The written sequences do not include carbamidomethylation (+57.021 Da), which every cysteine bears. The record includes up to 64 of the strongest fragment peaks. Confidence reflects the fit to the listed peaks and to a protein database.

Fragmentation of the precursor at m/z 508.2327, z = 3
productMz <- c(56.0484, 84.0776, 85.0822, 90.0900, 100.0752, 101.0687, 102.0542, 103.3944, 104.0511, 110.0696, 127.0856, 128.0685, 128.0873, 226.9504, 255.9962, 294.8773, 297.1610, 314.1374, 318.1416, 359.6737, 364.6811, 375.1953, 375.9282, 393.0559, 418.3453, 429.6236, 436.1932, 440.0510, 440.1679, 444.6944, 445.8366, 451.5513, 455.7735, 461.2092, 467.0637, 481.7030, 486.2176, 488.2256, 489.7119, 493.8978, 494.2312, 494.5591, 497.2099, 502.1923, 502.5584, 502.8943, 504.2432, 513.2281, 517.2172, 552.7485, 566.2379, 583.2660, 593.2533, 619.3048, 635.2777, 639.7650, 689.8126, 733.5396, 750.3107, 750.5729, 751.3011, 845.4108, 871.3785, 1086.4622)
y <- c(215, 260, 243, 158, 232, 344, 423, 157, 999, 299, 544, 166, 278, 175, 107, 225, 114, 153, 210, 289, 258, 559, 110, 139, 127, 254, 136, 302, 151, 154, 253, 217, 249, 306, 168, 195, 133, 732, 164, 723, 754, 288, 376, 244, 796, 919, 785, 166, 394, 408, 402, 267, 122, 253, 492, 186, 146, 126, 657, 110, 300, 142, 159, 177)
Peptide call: AGHHAAGK[Carbamyl]DMEEAR
Confidence: outside chance, 35%
Observed mass: 1521.676 Da
Matched peaks: y3 at 375.20 | y4 at 504.24 | y5 at 635.28 | y5++ at 318.14 | y6 at 750.31 | y7++ at 461.21 | y8++ at 489.71 | b9-NH3 at 871.38 | b9-NH3++ at 436.19 | b11-NH3++ at 566.24 | a2 at 101.07 | precursor-NH3+++ at 502.56 | immonium E at 102.05 | immonium M at 104.05 | immonium H at 110.07 | precursor-NH3+++ isotope at 502.89

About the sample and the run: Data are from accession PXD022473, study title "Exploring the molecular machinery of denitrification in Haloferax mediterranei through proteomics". Sample source (organism): Haloferax mediterranei ATCC 33500. Recorded for this sample: strain: R-4 (ATCC 33500); material: membrane fraction (detergent micelles); genotype: wild type; treatment: anaerobic with 50 mM nitrate (denitrifying); time: 6 days anaerobic incubation; medium: 20% salt water with 0.5% yeast extract; extract: Triton X-100 solubilised membrane proteins; method: reversed-phase peptide LC, positive ESI QTOF, Auto MS/MS. Cleaved with trypsin. Acquired with CID fragmentation.